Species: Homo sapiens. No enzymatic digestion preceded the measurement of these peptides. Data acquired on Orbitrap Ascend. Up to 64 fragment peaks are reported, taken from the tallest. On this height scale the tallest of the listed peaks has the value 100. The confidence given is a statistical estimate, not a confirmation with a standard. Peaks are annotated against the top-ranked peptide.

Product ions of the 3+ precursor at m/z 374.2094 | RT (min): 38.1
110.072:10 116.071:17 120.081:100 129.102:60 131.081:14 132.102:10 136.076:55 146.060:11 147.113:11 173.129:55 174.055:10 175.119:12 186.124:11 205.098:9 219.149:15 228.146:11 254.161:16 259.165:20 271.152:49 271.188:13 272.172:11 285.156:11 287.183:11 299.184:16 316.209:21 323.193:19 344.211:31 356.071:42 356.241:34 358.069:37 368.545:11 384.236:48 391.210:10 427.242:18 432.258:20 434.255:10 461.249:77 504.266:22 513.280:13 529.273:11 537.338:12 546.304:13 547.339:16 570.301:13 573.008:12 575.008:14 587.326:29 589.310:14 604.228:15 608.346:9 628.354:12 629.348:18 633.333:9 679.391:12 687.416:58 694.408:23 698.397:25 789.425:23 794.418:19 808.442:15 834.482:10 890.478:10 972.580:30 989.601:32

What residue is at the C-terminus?
L/I, that is, leucine or isoleucine.

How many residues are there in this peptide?
It contains 9 residues.

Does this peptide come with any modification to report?
No modifications to list.

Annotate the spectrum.
y1 +L (132.102), y5 (608.346), b2 +RN (271.152), b3 +I (384.236), b4 +E (513.280), b5 +G (570.301), b6 +K (698.397), b7-H2O (808.442), a3 (356.241), Y immonium (136.076)

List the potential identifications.
1. RNIEGKQYL (0.99)